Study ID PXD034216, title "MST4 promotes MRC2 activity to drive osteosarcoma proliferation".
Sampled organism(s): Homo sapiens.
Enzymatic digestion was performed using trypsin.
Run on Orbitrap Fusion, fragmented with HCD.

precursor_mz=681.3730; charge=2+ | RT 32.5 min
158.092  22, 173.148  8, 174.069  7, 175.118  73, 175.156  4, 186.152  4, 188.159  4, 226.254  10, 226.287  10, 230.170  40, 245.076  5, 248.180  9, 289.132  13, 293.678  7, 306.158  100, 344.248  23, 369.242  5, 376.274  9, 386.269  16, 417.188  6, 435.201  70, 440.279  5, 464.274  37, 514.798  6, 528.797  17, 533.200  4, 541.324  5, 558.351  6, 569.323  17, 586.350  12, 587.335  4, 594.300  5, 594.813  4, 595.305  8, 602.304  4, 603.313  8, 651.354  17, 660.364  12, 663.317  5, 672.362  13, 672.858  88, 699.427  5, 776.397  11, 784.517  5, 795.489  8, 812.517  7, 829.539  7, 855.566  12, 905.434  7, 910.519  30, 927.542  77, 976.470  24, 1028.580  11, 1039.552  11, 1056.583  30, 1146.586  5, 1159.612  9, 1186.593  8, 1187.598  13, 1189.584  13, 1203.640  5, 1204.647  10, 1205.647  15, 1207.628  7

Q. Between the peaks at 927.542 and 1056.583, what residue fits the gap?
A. Subtraction gives 129.041, which matches the residue mass of glutamate (E) (129.043).

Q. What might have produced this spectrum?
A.
- (+229.16)-RAEILDEMR | 0.99

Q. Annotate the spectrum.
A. 158.092 (y1-NH3); 175.118 (y1); 230.170 (cleaved tag); 245.076 (int. DE); 289.132 (y2-NH3); 306.158 (y2); 386.269 (b1); 417.188 (y3-H2O); 435.201 (y3); 440.279 (b2-NH3); 464.274 (b6^2); 528.797 (b7^2); 533.200 (y4-NH3); 558.351 (a3); 569.323 (b3-NH3); 586.350 (b3); 663.317 (y5); 672.362 (prec-H2O^2); 672.858 (prec-NH3^2); 699.427 (b4); 776.397 (y6); 784.517 (a5); 795.489 (b5-NH3); 812.517 (b5); 905.434 (y7); 910.519 (b6-NH3); 927.542 (b6); 976.470 (y8); 1039.552 (b7-NH3); 1056.583 (b7)

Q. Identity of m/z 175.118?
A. m/z: 175.118 | Ion: y1 | Description: the last residue (R), charge 1+

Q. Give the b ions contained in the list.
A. b1, b3, b4, b5, b6 and b7.

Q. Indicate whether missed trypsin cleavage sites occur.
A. The peptide has 1, after R1.